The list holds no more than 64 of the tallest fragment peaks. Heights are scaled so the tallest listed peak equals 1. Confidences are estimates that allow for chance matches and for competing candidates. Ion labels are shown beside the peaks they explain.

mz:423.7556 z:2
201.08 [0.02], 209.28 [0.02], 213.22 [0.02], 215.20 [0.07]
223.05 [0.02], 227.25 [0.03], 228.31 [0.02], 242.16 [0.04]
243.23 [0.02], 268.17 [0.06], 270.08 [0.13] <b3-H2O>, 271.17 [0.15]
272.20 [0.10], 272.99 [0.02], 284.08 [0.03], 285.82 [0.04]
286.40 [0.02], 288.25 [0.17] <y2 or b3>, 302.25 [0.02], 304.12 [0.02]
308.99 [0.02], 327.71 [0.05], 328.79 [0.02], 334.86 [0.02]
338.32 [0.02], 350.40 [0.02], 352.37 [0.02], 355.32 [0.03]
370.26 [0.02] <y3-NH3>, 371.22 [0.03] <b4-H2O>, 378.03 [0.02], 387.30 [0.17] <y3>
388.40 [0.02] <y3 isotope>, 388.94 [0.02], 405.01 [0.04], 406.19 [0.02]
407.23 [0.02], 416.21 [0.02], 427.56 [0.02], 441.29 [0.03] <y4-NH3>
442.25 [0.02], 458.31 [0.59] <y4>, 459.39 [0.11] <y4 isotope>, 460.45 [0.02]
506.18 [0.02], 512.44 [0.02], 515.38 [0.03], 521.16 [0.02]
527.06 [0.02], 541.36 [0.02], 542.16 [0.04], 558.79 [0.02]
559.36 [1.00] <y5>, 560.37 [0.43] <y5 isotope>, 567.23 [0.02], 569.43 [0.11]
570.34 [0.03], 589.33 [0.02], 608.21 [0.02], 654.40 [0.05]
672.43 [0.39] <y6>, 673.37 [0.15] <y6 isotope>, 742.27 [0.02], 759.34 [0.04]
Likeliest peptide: SSLTAVLR (0.99)
Formula: C36H67N11O12; Calculated mass: 845.4971 Da; Error: -0.5 ppm; Intensity explained: 67%; Backbone bonds with an ion: 4 of 7; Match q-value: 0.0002; Termini: one end was not made by the enzyme; Residues the ladder does not order: V6-R8

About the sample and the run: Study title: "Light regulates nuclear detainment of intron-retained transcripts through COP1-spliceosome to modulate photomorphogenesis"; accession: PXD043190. Species of origin: Arabidopsis thaliana. Conditions of this sample: genotype: DCS6 overexpression (YFP tag); treatment: immunoprecipitation bait DCS6 (YFP tag). Proteolytic enzyme: trypsin. These are HCD spectra acquired on Orbitrap Fusion. Low-resolution MS/MS; allow 0.5 m/z on fragment masses.